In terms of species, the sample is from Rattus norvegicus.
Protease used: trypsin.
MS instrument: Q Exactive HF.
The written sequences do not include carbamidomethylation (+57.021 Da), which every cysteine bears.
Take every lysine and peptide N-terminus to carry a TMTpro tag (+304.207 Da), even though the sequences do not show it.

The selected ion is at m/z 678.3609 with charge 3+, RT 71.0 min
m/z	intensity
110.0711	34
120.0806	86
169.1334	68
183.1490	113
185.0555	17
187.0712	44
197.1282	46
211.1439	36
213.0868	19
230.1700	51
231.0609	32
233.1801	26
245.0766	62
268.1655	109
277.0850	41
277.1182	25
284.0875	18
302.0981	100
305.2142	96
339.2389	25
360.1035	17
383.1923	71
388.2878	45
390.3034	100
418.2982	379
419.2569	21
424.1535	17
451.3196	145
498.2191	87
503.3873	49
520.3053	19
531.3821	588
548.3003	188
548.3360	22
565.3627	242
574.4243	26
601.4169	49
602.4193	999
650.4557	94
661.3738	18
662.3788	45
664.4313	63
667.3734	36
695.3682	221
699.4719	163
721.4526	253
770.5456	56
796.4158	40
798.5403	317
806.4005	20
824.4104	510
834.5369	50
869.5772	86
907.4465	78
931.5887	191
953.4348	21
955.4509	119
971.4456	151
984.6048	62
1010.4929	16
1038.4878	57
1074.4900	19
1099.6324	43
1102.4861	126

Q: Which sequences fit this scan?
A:
1. GGEFEM(ox)MPLGVNK, probability 90%
2. GGEFEMM(ox)PLGVNK, probability 10%
Positional isomers that this scan does not fully resolve.

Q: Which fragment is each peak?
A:
ion	m/z
imm F	120.0806
internal-PLG	268.1655
cleaved tag	305.2142
b2	419.2569
internal-FEM(ox)	424.1535
y1	451.3196
a3	520.3053
b3	548.3003
y2-NH3	548.3360
y2	565.3627
y3	664.4313
a4	667.3734
b4	695.3682
y4	721.4526
a5	796.4158
b5-H2O	806.4005
b5	824.4104
y5	834.5369
b6-CH4SO	907.4465
y6	931.5887
b6-H2O	953.4348
b6	971.4456
b7-CH4SO	1038.4878
a7	1074.4900
b7	1102.4861

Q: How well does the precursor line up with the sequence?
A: -0.5 ppm, based on a calculated m/z of 678.3612.